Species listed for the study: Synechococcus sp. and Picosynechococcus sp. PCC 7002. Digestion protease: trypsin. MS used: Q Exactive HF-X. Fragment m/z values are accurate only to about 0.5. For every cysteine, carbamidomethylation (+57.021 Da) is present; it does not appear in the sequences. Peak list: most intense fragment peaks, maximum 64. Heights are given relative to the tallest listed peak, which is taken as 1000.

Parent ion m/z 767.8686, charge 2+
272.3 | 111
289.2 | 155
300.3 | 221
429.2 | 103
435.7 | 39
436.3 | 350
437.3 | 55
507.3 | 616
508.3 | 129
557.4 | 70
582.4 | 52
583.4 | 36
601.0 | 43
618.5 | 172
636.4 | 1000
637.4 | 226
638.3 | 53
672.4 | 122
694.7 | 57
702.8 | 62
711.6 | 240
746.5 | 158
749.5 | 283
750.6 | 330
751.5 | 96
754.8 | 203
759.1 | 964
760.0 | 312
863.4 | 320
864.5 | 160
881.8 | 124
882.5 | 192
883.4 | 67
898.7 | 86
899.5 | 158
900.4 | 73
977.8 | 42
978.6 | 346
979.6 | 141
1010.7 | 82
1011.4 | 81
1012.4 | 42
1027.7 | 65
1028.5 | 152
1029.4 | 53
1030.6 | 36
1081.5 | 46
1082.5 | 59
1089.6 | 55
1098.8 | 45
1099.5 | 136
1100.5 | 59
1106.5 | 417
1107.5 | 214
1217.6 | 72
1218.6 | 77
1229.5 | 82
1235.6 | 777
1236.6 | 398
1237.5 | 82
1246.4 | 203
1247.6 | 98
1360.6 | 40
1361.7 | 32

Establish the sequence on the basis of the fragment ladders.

Taking the precursor at m/z 767.8686 with its charge of 2+, we get a neutral mass of 1533.723 Da.

y series | from C-terminus | start H2O + H+ (19.018):
y2 289.2: +270.2 = a gap that may be N + R (this step gives no order)
y3 436.3: +147.1 = F
y4 507.3: +71.0 = A
y5 636.4: +129.1 = E
y6 749.5: +113.1 = L/I
y7 863.4: +113.9 = N
y8 978.6: +115.2 = D
y9 1106.5: +127.9 = K/Q
y10 1235.6: +129.1 = E
MH+ - last y ion: 299.1 = a gap that may be L/I + W (this step gives no order)

Beginning at a proton (1.007), read the b ions from the N-terminus:
b2 300.3: +299.3 = a gap that may be L/I + W (this step gives no order)
b3 429.2: +128.9 = E
b4 557.4: +128.2 = K/Q
b5 672.4: +115.0 = D
b7 899.5: +227.1 = a gap that may be A + R, or K/Q + V, or L/I + N (this step gives no order)
b8 1028.5: +129.0 = E
b9 1099.5: +71.0 = A
b10 1246.4: +146.9 = F
b11 1360.6: +114.2 = N
The last b ion falls 156.1 short of MH+ minus water, which corresponds to R

Result: <299.3>E(K/Q)DNLEAFNR, incomplete where a mass is shown. I and L are not distinguished.

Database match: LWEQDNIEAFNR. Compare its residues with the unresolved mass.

LW weighs 299.163, for the gap of 299.3.
Calculated mass 1533.721 Da; observed 1533.723 Da.

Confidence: 0.99
Interpreted peaks: 272.3 a2 | 289.2 y2 | 300.3 b2 | 429.2 b3 | 436.3 y3 | 437.3 y3 M+1 | 507.3 y4 | 508.3 y4 M+1 | 557.4 b4 | 618.5 y10 2+ or y5-H2O | 636.4 y5 | 637.4 y5 M+1 | 672.4 b5 | 711.6 y11 2+ | 749.5 y6 | 759.1 precursor-H2O 2+ | 863.4 y7 | 864.5 y7 M+1 | 882.5 b7-NH3 | 883.4 b7-NH3 M+1 | 899.5 b7 | 900.4 b7 M+1 | 978.6 y8 | 979.6 y8 M+1 | 1010.7 b8-H2O | 1028.5 b8 | 1029.4 b8 M+1 | 1081.5 b9-H2O | 1082.5 b9-NH3 | 1089.6 y9-NH3 | 1099.5 b9 | 1100.5 b9 M+1 | 1106.5 y9 | 1107.5 y9 M+1 | 1217.6 y10-H2O | 1229.5 b10-NH3 | 1235.6 y10 | 1236.6 y10 M+1 | 1246.4 b10 | 1360.6 b11 | 1361.7 b11 M+1